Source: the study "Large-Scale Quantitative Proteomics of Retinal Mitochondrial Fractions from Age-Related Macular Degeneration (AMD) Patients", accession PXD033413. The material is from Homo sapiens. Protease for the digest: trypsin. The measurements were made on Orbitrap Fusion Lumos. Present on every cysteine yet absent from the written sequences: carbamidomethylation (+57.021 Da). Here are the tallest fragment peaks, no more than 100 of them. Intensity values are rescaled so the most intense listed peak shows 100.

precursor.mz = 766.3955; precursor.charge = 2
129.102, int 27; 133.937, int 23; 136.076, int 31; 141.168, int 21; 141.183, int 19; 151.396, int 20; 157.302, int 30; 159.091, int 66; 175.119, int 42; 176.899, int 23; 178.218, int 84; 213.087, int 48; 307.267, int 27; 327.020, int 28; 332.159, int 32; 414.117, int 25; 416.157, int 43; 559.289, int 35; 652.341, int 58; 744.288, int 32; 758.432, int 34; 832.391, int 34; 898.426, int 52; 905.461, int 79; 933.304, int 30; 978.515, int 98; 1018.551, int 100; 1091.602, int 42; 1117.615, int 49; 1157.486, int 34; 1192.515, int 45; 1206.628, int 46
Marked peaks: Imm-Y at 136.076; y1 at 175.119; y11++ at 652.341; y6 at 758.432; y8 at 978.515; y9 at 1091.602; y10 at 1206.628
Top candidate: IDPDLGYSFLHVR
Confidence: secure
Formula: C71H106N18O20
Monoisotopic mass: 1530.7831 Da
Mass error: -4.3 ppm
Explained intensity: 26%
Backbone bonds with an ion: 6 of 12
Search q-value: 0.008
Order not fixed by the main ion series: I1-D2, G6-Y7, S8-V12